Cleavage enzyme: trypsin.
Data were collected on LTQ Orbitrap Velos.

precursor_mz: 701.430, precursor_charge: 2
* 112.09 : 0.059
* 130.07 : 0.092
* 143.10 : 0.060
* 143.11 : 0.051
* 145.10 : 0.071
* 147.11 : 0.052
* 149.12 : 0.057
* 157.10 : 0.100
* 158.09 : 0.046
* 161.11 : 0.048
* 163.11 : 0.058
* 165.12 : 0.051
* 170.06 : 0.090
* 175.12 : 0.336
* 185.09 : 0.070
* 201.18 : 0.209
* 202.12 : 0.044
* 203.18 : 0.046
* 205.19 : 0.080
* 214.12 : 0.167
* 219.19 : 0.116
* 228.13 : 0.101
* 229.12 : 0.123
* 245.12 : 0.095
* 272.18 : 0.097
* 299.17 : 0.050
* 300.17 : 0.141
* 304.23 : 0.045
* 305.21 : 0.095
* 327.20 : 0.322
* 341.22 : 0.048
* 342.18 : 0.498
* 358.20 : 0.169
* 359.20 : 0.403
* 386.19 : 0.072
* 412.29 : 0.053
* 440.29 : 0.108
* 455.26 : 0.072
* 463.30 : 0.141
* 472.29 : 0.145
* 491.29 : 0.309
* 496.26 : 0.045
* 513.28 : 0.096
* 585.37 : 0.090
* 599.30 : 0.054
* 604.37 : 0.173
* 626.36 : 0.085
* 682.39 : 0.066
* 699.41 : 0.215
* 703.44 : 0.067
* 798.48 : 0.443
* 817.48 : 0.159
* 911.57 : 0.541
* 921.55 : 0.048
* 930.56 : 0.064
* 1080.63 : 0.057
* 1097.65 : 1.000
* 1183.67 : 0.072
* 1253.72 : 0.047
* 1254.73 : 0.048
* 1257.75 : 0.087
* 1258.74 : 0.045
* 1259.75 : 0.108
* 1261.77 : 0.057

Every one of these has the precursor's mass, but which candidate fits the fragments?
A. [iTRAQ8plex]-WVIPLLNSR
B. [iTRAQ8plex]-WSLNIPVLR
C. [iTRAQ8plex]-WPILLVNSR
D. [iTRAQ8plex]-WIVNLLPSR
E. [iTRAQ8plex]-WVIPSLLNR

[iTRAQ8plex]-WIVNLLPSR (D). Number of matched b and y ions: 5 for A, 3 for B, 3 for C, 12 for D and 5 for E.

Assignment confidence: confident, 99%
Labelled peaks: 911.57 -> y8, 342.18 -> y3-NH3, 798.48 -> y7, 359.20 -> y3, 175.12 -> y1, 327.20 -> internal IVN, 491.29 -> b1, 699.41 -> y6, 604.37 -> b2, 214.12 -> internal VN, 817.48 -> b4, 472.29 -> y4, 463.30 -> a1, 440.29 -> internal IVNL, 228.13 -> y4-NH3^2, 157.10 -> internal PS-CO, 245.12 -> y2-NH3, 585.37 -> y5, 455.26 -> y4-NH3, 185.09 -> internal PS, 703.44 -> b3, 682.39 -> y6-NH3, 930.56 -> b5, 112.09 -> imm. R-NH3, 341.22 -> internal NLL, 158.09 -> y1-NH3